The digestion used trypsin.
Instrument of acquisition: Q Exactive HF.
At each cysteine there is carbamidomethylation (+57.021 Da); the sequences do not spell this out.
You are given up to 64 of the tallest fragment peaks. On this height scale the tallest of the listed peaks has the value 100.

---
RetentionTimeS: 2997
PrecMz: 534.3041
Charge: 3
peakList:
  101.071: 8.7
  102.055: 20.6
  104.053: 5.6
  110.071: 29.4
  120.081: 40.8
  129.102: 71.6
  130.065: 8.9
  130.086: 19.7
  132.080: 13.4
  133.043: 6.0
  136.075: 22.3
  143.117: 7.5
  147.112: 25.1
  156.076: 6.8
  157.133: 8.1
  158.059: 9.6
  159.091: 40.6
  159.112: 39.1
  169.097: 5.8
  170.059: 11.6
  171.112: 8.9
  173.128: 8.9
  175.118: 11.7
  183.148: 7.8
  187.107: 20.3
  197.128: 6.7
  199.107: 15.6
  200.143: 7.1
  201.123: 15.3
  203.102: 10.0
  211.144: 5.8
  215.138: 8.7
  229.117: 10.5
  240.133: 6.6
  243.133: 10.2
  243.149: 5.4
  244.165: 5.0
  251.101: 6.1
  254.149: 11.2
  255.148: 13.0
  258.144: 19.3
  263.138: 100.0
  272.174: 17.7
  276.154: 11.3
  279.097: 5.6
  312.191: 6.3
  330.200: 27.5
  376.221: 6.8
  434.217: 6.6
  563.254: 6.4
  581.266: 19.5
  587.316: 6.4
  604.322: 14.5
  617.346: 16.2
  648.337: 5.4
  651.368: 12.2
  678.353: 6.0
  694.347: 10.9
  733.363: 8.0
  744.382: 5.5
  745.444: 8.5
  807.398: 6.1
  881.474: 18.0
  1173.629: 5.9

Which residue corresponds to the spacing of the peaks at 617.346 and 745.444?
The residue matching the gap of 128.098 is lysine (K), residue mass 128.095.

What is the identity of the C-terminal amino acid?
Lysine (K).

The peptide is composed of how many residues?
The peptide is 13 residues long.

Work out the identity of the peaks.
147.112 [y1 +K], 276.154 [y2 +E], 617.346 [y5 +DLI], 745.444 [y6 +K], 1173.629 [y10], 587.316 [y10 2+], 651.368 [y11 2+ +K], 129.102 [y1-H2O], 130.086 [y1-NH3], 258.144 [y2-H2O], 243.149 [y4-NH3 2+], 272.174 [a2], 102.055 [imm E], 159.091 [imm W]

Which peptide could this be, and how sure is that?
{"WLKEDALKDLIEK": 0.99}